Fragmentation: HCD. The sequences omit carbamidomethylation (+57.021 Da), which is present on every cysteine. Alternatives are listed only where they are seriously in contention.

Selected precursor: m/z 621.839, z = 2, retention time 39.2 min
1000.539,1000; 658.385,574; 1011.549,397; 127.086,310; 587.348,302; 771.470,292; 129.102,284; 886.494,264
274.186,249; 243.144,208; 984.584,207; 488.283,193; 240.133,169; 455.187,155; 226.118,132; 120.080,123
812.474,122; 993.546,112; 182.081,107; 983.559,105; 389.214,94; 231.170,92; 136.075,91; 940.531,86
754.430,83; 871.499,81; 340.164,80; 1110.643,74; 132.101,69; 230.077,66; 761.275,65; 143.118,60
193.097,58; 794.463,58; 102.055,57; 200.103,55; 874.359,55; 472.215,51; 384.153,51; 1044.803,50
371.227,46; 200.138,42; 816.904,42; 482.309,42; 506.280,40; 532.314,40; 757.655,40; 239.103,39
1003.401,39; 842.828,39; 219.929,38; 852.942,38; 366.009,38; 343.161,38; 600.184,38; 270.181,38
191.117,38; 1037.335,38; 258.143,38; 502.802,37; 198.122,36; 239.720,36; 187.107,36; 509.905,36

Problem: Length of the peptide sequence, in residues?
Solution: Length: 11 residues.

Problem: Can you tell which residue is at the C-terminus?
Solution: R, that is, arginine.

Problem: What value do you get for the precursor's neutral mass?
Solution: 1241.663 Da, which is the difference m/z − 1.00728 multiplied by 2.

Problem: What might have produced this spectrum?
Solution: (carb)-AKNDLAVVDVR [85%]

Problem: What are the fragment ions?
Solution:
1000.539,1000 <y9>; 658.385,574 <y6>; 1011.549,397 <n/a>; 127.086,310 <n/a>; 587.348,302 <y5>; 771.470,292 <y7>; 129.102,284 <n/a>; 886.494,264 <y8>
274.186,249 <y2>; 243.144,208 <b2>; 984.584,207 <n/a>; 488.283,193 <y4>; 240.133,169 <n/a>; 455.187,155 <b4-NH3>; 226.118,132 <b2-NH3>; 120.080,123 <n/a>
812.474,122 <n/a>; 993.546,112 <n/a>; 182.081,107 <n/a>; 983.559,105 <n/a>; 389.214,94 <y3>; 231.170,92 <n/a>; 136.075,91 <n/a>; 940.531,86 <n/a>
754.430,83 <n/a>; 871.499,81 <n/a>; 340.164,80 <b3-NH3>; 1110.643,74 <n/a>; 132.101,69 <n/a>; 230.077,66 <internal-ND>; 761.275,65 <n/a>; 143.118,60 <n/a>
193.097,58 <n/a>; 794.463,58 <n/a>; 102.055,57 <n/a>; 200.103,55 <n/a>; 874.359,55 <n/a>; 472.215,51 <b4>; 384.153,51 <n/a>; 1044.803,50 <n/a>
371.227,46 <n/a>; 200.138,42 <n/a>; 816.904,42 <n/a>; 482.309,42 <n/a>; 506.280,40 <n/a>; 532.314,40 <n/a>; 757.655,40 <n/a>; 239.103,39 <n/a>
1003.401,39 <n/a>; 842.828,39 <n/a>; 219.929,38 <n/a>; 852.942,38 <n/a>; 366.009,38 <n/a>; 343.161,38 <internal-NDL>; 600.184,38 <n/a>; 270.181,38 <internal-AVV>
191.117,38 <n/a>; 1037.335,38 <n/a>; 258.143,38 <n/a>; 502.802,37 <n/a>; 198.122,36 <n/a>; 239.720,36 <n/a>; 187.107,36 <n/a>; 509.905,36 <n/a>

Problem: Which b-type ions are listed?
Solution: b2 and b4.

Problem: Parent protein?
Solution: Nucleolin (NCL, P19338), residues 332 to 342.

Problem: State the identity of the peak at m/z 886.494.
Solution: Peak m/z 886.494 -> y8: the last 8 residues (DLAVVDVR), charge 1+.

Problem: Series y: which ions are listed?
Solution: y2, y3, y4, y5, y6, y7, y8 and y9.